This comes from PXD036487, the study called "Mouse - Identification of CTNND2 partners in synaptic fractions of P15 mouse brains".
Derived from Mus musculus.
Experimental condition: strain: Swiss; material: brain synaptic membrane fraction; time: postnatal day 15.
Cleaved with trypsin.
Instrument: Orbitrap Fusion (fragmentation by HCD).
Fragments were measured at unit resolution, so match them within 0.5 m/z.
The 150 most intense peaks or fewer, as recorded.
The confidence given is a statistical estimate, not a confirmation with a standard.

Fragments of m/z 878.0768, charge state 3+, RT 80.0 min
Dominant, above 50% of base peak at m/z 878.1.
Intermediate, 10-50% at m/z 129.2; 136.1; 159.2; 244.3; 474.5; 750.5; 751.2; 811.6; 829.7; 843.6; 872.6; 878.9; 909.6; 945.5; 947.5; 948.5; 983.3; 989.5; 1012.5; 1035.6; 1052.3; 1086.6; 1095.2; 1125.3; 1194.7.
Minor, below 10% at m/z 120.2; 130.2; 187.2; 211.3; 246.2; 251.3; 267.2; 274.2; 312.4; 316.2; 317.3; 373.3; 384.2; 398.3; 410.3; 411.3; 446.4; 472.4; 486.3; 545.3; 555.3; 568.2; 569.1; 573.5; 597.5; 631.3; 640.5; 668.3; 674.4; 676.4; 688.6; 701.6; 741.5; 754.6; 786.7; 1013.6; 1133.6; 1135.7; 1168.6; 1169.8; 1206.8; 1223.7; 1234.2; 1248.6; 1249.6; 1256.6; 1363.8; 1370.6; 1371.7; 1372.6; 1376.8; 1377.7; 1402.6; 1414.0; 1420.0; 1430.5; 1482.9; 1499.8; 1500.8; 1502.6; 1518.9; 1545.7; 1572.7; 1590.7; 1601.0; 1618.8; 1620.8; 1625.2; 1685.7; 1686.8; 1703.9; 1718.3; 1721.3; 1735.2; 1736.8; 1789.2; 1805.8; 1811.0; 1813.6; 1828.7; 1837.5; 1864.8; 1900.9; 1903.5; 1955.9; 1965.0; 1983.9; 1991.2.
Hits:
* GYYFHTENPFKDWPGAFEEGLK (prob. 99%)
Modified residues: none
Molecular formula: C126H166N28O35
Calculated mass: 2631.2070 Da
Matched intensity: 37%
Bond coverage: 13 of 21
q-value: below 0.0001
Source protein: PEX5-related protein (Pex5l, Q8C437)
Species: Mus musculus
Stretches of unproven order: G1-Y2, T6-N8, P14-E18, G20-L21
Peak labels: 120.2 imm F, 129.2 y1-18, 136.1 imm Y, 159.2 imm W, 317.3 y3, 384.2 b3, 446.4 y4, 474.5 y9(2+), 555.3 b9(2+), 668.3 b5, 701.6 y18(3+), 750.5 b12(2+), 829.7 b21(3+), 843.6 b13(2+), 947.5 y9, 948.5 y9+i, 983.3 y17(2+), 1012.5 b8, 1013.6 b8+i, 1125.3 y19(2+), 1133.6 y10, 1206.8 y20(2+), 1248.6 y11, 1249.6 y11+i, 1256.6 b10, 1376.8 y12, 1377.7 y12+i, 1499.8 b12, 1500.8 b12+i, 1620.8 y14, 1685.7 b13, 1686.8 b13+i, 1965.0 y17